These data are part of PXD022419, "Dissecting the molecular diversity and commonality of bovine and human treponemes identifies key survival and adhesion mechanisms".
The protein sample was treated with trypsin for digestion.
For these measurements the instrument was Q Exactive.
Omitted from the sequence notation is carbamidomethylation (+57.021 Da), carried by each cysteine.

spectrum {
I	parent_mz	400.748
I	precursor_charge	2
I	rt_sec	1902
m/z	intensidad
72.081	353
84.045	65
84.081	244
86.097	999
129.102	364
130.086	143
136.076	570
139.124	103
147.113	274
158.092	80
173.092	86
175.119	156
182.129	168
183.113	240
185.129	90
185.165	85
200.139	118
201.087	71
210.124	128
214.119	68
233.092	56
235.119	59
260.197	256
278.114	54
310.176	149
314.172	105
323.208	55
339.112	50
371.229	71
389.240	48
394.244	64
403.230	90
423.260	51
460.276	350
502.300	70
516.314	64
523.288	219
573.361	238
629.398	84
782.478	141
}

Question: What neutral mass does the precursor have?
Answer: 799.481 Da, found by subtracting 1.00728 from the m/z and multiplying the difference by 2.

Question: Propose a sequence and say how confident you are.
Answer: QVIAELK (high, 99%)

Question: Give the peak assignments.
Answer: 72.081 Imm-V, 84.045 Imm-E-H2O, 84.081 Imm-K-NH3, 86.097 Imm-L/I, 129.102 y1-H2O, 130.086 y1-NH3, 147.113 y1, 173.092 AE-CO internal, 185.129 IA internal, 200.139 a2, 201.087 AE internal, 210.124 b2-H2O, 260.197 y2, 314.172 IAE internal, 323.208 b3-H2O, 371.229 y3-H2O, 389.240 y3, 394.244 b4-H2O, 460.276 y4, 523.288 b5-H2O, 573.361 y5

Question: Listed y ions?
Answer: y1, y2, y3, y4 and y5.

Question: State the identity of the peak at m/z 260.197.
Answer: What appears at m/z 260.197 is y2, namely the last 2 residues (LK), charge 1+.

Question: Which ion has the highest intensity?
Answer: The identity of the m/z 86.097 peak is Imm-L/I: the immonium ion of leucine or isoleucine.

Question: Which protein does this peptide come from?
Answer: Lipoprotein (FUT82_08650, A0A0B7GUR7, Treponema phagedenis), residues 38 to 44.